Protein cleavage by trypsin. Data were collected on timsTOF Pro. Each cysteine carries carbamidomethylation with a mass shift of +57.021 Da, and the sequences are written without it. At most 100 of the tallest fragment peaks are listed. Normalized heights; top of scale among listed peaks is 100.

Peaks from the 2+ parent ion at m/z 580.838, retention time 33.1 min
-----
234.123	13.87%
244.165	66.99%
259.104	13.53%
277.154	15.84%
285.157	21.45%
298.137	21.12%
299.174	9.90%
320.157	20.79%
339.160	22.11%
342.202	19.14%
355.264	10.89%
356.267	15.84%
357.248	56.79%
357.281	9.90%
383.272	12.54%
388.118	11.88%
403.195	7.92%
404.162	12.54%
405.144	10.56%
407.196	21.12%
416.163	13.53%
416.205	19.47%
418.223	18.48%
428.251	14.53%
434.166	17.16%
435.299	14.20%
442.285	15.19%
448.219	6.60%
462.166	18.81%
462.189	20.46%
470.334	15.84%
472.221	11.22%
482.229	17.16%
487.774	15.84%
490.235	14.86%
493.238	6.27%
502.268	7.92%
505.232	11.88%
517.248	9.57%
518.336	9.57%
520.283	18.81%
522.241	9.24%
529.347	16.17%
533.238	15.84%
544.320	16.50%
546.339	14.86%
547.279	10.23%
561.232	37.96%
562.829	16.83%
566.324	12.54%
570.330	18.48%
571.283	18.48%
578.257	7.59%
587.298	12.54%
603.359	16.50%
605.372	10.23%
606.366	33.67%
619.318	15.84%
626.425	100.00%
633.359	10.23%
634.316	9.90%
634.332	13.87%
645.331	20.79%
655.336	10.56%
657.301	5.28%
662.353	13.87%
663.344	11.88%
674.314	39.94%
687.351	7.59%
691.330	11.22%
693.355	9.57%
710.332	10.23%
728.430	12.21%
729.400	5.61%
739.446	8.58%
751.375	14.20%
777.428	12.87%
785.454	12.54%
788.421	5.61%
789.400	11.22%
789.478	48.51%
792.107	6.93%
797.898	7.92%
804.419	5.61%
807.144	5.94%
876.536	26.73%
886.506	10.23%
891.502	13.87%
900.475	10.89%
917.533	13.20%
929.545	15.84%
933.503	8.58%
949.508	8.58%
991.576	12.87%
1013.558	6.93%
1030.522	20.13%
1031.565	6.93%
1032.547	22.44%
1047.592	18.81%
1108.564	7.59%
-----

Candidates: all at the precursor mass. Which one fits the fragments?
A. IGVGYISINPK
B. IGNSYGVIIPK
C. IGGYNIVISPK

Answer B: IGNSYGVIIPK.

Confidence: 0.99
Identified fragments:
244.17,y2
357.25,y3
470.33,y4
626.43,y6
789.48,y7
876.54,y8
1047.59,y10
285.16,b3
691.33,b7
804.42,b8
517.25,b5-H2O
674.31,b7-NH3
900.48,b9-NH3
663.34,a7
259.10,int. GNS